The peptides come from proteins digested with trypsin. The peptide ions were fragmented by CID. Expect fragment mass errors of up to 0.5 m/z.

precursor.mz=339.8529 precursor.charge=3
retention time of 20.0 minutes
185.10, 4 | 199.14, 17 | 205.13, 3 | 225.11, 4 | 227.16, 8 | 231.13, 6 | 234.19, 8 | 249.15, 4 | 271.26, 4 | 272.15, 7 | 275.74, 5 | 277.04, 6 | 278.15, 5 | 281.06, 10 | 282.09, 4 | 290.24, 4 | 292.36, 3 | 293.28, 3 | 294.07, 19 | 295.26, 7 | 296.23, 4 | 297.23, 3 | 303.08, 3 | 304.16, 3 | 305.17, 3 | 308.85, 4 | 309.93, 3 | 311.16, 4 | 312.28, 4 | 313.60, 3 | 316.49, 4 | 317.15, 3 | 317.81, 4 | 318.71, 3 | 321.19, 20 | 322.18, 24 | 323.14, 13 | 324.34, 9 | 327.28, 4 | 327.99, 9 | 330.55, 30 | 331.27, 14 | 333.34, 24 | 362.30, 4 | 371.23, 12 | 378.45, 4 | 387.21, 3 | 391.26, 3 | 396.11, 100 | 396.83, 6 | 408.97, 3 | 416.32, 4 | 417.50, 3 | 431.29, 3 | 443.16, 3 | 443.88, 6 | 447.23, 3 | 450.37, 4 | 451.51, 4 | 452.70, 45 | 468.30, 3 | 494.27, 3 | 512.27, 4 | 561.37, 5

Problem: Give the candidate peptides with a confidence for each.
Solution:
  IIGEHPK[Label:13C(6)15N(2)]ES, probability 90%

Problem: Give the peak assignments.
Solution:
mz,ion
396.11,y7^2+
452.70,y8^2+
199.14,a2
371.23,y3
227.16,b2
468.30,y4

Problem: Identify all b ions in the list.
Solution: b2.

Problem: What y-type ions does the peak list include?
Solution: y3, y4, y7 and y8.

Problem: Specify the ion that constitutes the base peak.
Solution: The annotation at m/z 396.11 is y7^2+, which stands for the last 7 residues (GEHPKES), charge 2+.